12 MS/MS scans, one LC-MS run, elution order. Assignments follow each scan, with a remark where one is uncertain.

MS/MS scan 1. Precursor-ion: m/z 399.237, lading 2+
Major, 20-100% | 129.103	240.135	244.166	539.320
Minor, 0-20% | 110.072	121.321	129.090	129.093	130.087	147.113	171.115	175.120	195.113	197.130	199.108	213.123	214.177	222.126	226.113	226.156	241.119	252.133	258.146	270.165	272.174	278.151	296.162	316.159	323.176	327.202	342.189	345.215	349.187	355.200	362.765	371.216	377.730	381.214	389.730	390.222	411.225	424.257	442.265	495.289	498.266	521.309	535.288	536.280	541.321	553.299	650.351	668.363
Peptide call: KEPPTPK as its M+1 isotope, probability 99%
Modifications: none
Protein's organism: Pogona vitticeps
Order taken from the database: none
What each peak is:
  129.103 y1-H2O
  130.087 y1-NH3
  147.113 y1
  171.115 PT-CO internal
  195.113 PP internal
  199.108 PT internal
  213.123 y4-NH3++
  226.156 y2-H2O
  240.135 b2-H2O
  241.119 b2-NH3
  244.166 y2
  258.146 b2
  270.165 y5++
  278.151 PPT-H2O internal
  296.162 PPT internal
  327.202 a3
  345.215 y3
  355.200 b3
  389.730 precursor-H2O++
  390.222 precursor-NH3++
  424.257 y4-H2O
  442.265 y4
  521.309 y5-H2O
  535.288 b5-H2O
  539.320 y5
  553.299 b5
  650.351 b6
  668.363 y6

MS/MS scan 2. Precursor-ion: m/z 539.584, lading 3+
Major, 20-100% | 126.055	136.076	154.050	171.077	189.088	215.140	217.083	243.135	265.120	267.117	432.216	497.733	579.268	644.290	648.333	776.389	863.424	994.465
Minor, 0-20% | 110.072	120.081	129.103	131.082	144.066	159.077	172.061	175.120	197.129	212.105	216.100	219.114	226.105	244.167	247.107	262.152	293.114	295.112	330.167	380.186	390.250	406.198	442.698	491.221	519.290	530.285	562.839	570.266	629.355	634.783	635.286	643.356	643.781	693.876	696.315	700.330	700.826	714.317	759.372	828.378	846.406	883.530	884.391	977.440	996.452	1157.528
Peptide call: SELEYMSQEEKSR as its M+1 isotope, probability 99%
Modifications: none
Protein's organism: Pogona vitticeps
Order taken from the database: S1-E2
What each peak is:
  136.076 imm. Y
  175.120 y1
  189.088 a2
  215.140 EL-CO internal
  216.100 SQ internal
  217.083 b2
  243.135 EL internal
  262.152 y2
  265.120 EY-CO internal
  267.117 YM-CO internal
  293.114 EY internal
  295.112 YM internal
  330.167 b3
  380.186 y6-NH3++
  390.250 y3
  406.198 LEY internal
  432.216 y7++
  497.733 y8++
  519.290 y4
  570.266 y9-H2O++
  579.268 y9++
  634.783 y10-H2O++
  635.286 y10-H2O++ M+1
  648.333 y5
  700.330 y11++
  700.826 y11++ M+1
  759.372 y6-NH3
  776.389 y6
  863.424 y7
  977.440 y8-NH3
  994.465 y8
  1157.528 y9

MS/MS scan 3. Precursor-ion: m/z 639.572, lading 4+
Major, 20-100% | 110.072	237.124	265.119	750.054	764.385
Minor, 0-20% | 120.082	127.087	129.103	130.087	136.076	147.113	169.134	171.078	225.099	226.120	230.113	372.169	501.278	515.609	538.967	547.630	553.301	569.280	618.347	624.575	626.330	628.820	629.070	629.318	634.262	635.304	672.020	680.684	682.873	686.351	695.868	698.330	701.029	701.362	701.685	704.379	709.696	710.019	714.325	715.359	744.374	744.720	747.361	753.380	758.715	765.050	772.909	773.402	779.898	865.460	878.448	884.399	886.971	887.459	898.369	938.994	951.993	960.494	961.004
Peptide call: TYFSHFDLHENSPQIRAHGK[Carbamyl]K, probability 25%
What each peak is:
  110.072 imm. H
  120.082 imm. F
  129.103 y1-H2O
  130.087 y1-NH3
  136.076 imm. Y
  147.113 y1
  225.099 SH internal
  226.120 PQ internal
  237.124 a2
  265.119 b2
  372.169 FSH internal
  515.609 y13+++
  553.301 y14+++
  635.304 precursor-NH3++++
  686.351 y17+++
  695.868 y12-NH3++
  704.379 y12++
  715.359 y18+++
  764.385 y19+++
  772.909 y13++
  878.448 y15-NH3++
  886.971 y15++
  898.369 b7
  951.993 y16-NH3++
  960.494 y16++
  961.004 y16++ M+1

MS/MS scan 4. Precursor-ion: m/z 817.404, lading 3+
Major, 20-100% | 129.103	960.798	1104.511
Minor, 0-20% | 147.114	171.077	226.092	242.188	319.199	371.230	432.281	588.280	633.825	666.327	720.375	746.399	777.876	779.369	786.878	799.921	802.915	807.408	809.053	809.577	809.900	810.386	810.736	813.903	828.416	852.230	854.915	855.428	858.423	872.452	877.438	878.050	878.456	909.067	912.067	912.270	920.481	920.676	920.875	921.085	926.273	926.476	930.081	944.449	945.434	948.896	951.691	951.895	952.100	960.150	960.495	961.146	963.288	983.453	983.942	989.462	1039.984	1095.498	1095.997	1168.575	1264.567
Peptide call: IKELTERAEDEEEMNAELTAK as its M+1 isotope, probability 90%
Modifications: none
Order taken from the database: T5-D10, N15-E17, T19-A20
What each peak is:
  129.103 y1-H2O
  147.114 y1
  242.188 b2
  319.199 y3
  371.230 b3
  432.281 y4
  746.399 y7
  777.876 b13-H2O++
  779.369 y20+++
  786.878 b13++
  877.438 y8
  983.453 y17++
  989.462 y9-NH3
  1039.984 y18++
  1095.498 y19-H2O++
  1095.997 y19-NH3++
  1104.511 y19++
  1168.575 b10-NH3
  1264.567 y11

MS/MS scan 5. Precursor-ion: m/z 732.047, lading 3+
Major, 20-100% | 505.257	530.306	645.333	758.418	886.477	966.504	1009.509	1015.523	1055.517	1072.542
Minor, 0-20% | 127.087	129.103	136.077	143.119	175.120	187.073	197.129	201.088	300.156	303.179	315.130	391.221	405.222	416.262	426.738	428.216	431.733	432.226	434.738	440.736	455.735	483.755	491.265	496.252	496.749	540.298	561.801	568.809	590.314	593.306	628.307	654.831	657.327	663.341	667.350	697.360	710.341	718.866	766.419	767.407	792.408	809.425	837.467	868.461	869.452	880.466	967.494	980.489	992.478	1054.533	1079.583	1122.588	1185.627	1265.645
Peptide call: no peptide assigned

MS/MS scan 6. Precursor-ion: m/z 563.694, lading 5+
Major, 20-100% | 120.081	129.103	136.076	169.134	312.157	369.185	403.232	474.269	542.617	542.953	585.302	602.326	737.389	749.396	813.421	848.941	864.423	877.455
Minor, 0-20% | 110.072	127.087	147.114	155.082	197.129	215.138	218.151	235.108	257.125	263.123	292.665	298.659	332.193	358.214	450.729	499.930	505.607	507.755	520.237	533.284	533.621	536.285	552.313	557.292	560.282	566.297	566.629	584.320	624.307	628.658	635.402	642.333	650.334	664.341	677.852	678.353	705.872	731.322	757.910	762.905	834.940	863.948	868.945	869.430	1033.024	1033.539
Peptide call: RHC[Carbamidomethyl]AVLYNVRLDQAGPVDFQAANAK as its M+1 isotope, probability 99%
Modifications: carbamidomethylation on C3
Protein's organism: Pogona vitticeps
Order taken from the database: R1-A4, R10-D12, P16-V17
What each peak is:
  110.072 imm. H
  120.081 imm. F
  127.087 GP-CO internal
  129.103 y1-H2O
  136.076 imm. Y
  147.114 y1
  155.082 GP internal
  169.134 PV-CO internal
  197.129 PV internal
  218.151 y2
  257.125 QAG internal
  263.123 b4++
  312.157 PVD internal
  332.193 y3
  403.232 y4
  450.729 b7++
  474.269 y5
  499.930 b12+++
  507.755 b8++
  533.284 YNVR internal
  542.617 b13+++
  542.953 b13+++ M+1
  557.292 b9++
  566.297 b14+++
  566.629 b14+++ M+1
  585.302 b15+++
  602.326 y6
  624.307 b5
  737.389 b6
  749.396 y7
  813.421 b13++
  848.941 b14++
  864.423 y8
  868.945 b15-NH3++
  877.455 b15++
  1033.024 b18++

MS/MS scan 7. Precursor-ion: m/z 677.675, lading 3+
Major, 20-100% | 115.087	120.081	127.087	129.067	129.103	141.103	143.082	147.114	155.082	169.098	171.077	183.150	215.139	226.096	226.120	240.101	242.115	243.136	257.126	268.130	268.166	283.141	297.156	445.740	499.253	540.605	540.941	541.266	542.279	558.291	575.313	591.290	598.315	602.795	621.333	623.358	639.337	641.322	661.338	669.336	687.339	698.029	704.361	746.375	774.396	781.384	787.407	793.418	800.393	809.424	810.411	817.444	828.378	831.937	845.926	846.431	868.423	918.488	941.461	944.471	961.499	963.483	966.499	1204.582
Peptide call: LEQQVDDLEGSLEQEK[Carbamyl]K, probability 90%
Modifications: carbamylation on K16
Order taken from the database: L1-E2, V5-D7, G10-S11, Q14-K16
What each peak is:
  129.103 y1-H2O
  147.114 y1
  215.139 a2
  243.136 b2
  499.253 b4
  558.291 y4-NH3
  575.313 y4
  687.339 y5-NH3
  704.361 y5
  817.444 y6
  828.378 b7
  941.461 b8
  944.471 y8-NH3
  961.499 y8

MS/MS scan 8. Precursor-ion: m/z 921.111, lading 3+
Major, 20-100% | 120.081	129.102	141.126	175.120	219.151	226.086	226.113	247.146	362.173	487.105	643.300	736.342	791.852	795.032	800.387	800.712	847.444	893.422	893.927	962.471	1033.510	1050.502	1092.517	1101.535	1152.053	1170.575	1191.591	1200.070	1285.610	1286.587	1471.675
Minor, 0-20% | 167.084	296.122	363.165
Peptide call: VFDPTTNSLSVQWDHADGPVQQYR as its M+1 isotope, probability 90%
Modifications: none
Order taken from the database: V1-F2, P4-T6, N7-L9, S10-Q12, G18-Y23
What each peak is:
  120.081 imm. F
  175.120 y1
  219.151 a2
  247.146 b2
  362.173 b3
  643.300 y11++
  736.342 y12++
  791.852 y13-NH3++
  800.387 y21+++
  847.444 y7
  893.422 y15++
  893.927 y15++ M+1
  962.471 y8
  1033.510 y9
  1050.502 y18++
  1092.517 y19-NH3++
  1170.575 y10
  1200.070 y21++
  1285.610 y11
  1471.675 y12

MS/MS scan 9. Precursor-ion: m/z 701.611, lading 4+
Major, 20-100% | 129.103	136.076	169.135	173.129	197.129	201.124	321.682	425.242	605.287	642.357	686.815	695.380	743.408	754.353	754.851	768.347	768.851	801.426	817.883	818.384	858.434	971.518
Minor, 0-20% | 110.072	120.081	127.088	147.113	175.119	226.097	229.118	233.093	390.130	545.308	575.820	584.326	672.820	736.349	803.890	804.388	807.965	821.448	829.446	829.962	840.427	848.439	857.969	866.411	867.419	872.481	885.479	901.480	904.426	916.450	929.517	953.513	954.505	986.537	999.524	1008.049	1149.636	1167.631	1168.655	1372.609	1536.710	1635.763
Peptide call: YKEEAERTMAYYVPVLDTPEIQR as its M+2 isotope, probability 90%
Modifications: none
Protein's organism: Pogona vitticeps
Order taken from the database: Y1-A10, E20-Q22
What each peak is:
  136.076 imm. Y
  169.135 VP-CO internal
  175.119 y1
  197.129 VP internal
  201.124 LD-CO internal
  229.118 LD internal
  321.682 y5++
  425.242 PVLD internal
  545.308 y4
  584.326 y10++
  605.287 b10++
  642.357 y5
  686.815 b11++
  743.408 y6
  768.347 b12++
  768.851 b12++ M+1
  817.883 b13++
  818.384 b13++ M+1
  840.427 y7-H2O
  858.434 y7
  866.411 b14++
  953.513 y8-H2O
  954.505 y8-NH3
  971.518 y8
  1149.636 y10-H2O
  1167.631 y10
  1372.609 b11

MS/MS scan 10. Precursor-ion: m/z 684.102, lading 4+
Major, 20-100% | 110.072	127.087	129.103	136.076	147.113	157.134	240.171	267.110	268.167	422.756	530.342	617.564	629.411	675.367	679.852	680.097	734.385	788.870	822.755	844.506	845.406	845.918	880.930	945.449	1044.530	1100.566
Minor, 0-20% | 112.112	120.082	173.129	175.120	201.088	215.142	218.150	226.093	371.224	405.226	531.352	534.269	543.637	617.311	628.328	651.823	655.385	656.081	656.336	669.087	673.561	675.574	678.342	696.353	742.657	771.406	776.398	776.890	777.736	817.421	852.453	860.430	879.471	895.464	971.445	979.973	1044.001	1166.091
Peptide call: [Delta:H(2)C(2)]-IQHELEEAEERADIAESQVNKLR, probability 80%
What each peak is:
  110.072 imm. H
  112.112 a1
  175.120 y1
  201.088 EA internal
  240.171 a2
  267.110 HE internal
  268.167 b2
  405.226 b3
  422.756 y7++
  530.342 y4
  534.269 b4
  543.637 y14+++
  617.311 y21++++
  617.564 y21++++ M+1
  629.411 y5
  679.852 precursor-NH3++++
  680.097 precursor-NH3++++ M+1
  696.353 y18+++
  776.398 b6
  788.870 b13++
  822.755 y21+++
  844.506 y7
  845.406 b14++
  879.471 y15++
  880.930 b15++
  945.449 b16++
  979.973 b17-H2O++
  1100.566 y19++

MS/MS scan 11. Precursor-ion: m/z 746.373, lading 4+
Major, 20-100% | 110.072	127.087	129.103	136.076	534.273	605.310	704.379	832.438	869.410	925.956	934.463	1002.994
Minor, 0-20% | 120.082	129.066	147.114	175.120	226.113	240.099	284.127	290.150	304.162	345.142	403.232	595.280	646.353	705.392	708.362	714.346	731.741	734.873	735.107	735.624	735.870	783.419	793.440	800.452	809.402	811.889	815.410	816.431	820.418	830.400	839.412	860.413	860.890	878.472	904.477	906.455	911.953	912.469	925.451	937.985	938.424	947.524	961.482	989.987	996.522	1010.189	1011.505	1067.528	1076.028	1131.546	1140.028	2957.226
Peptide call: DTQLHLDDALRSQEDLK[Carbamyl]EQVAMVER, probability 90%
Modifications: carbamylation on K17
Order taken from the database: D1-Q3, L4-D8, A9-S12, Q13-E14
What each peak is:
  110.072 imm. H
  175.120 y1
  304.162 y2
  345.142 b3
  403.232 y3
  534.273 y4
  605.310 y5
  704.379 y6
  809.402 y13++
  811.889 b14++
  815.410 y7-NH3
  832.438 y7
  860.890 b15-NH3++
  869.410 b15++
  925.956 b16++
  938.424 b8
  961.482 y8
  1002.994 b17-NH3++
  1011.505 b17++
  1076.028 b18++
  1131.546 b19-NH3++

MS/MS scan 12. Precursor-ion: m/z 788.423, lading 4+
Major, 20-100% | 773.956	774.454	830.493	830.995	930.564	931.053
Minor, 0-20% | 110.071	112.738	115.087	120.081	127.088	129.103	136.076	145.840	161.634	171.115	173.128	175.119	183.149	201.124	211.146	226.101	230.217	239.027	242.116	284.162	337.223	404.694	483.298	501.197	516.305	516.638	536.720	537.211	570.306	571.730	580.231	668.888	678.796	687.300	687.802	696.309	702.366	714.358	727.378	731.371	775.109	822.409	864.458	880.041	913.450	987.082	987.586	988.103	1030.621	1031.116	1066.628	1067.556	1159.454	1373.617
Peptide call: NYHGQC[Carbamidomethyl]SATASLTVLPLIEEPPREVVLR as its M+1 isotope, probability 90%
Modifications: carbamidomethylation on C6
Protein's organism: Pogona vitticeps
Order taken from the database: N1-A10, P16-L17, I18-E20, P21-L27
What each peak is:
  110.071 imm. H
  136.076 imm. Y
  173.128 SL-CO internal
  175.119 y1
  183.149 LP-CO internal
  201.124 SL internal
  211.146 LP internal
  483.298 y8++
  501.197 b9-H2O++
  516.305 y13+++
  516.638 y13+++ M+1
  536.720 b10-H2O++
  537.211 b10-NH3++
  580.231 b11-H2O++
  668.888 y11++
  687.300 b13-H2O++
  687.802 b13-NH3++
  696.309 b13++
  773.956 y13++
  774.454 y13++ M+1
  830.493 y14++
  830.995 y14++ M+1
  880.041 y15++
  930.564 y16++
  987.082 y17++
  987.586 y17++ M+1
  1030.621 y18++
  1031.116 y18++ M+1
  1159.454 b11-H2O
  1373.617 b13-H2O

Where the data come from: The study's record names Anolis carolinensis and Pogona vitticeps. Tissue lysed in urea/thiourea/CHAPSO/DTT at 70 °C, homogenized, reduced, alkylated, SP3 bead cleanup, trypsin/LysC digestion, SPE; nano-LC Ultimate 3000 with Orbitrap Exploris 480 and FAIMS. Conditions of this sample: material: back skin. The peptides result from digestion with trypsin. Instrument = Orbitrap Exploris 480; fragmentation = HCD.